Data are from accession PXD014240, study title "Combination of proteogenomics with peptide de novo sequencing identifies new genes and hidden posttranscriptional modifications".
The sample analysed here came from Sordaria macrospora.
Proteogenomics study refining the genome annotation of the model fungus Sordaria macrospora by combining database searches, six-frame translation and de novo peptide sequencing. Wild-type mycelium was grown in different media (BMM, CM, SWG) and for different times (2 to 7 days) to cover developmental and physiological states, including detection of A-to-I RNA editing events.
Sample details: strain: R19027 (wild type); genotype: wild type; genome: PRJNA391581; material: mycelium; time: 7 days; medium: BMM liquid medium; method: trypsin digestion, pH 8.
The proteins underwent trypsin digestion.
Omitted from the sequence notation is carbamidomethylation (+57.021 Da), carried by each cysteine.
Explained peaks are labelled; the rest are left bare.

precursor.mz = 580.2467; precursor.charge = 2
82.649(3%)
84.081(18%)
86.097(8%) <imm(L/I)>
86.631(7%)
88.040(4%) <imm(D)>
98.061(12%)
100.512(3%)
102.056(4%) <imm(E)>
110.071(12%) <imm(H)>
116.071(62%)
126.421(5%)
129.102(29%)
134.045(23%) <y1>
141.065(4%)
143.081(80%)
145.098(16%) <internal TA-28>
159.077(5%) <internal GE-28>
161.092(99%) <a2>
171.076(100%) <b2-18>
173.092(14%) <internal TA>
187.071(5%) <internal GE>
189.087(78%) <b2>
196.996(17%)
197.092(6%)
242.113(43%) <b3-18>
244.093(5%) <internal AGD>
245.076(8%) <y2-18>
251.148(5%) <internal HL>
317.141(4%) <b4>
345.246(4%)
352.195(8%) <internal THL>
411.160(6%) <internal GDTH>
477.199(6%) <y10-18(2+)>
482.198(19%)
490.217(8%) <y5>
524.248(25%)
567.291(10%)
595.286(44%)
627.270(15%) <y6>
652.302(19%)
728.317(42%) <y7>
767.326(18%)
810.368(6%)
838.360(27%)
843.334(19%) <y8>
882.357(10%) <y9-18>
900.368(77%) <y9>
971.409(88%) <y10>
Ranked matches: {"STAGDTHLGGED": 0.99}
Mods: none | Chemical formula: C45H70N14O22 | Precursor error: -0.1 ppm | Cleavages seen: 7 of 11 | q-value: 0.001 | Organism: Sordaria macrospora | Observed mass: 1158.479 Da | Peptide ends: one end was not made by the enzyme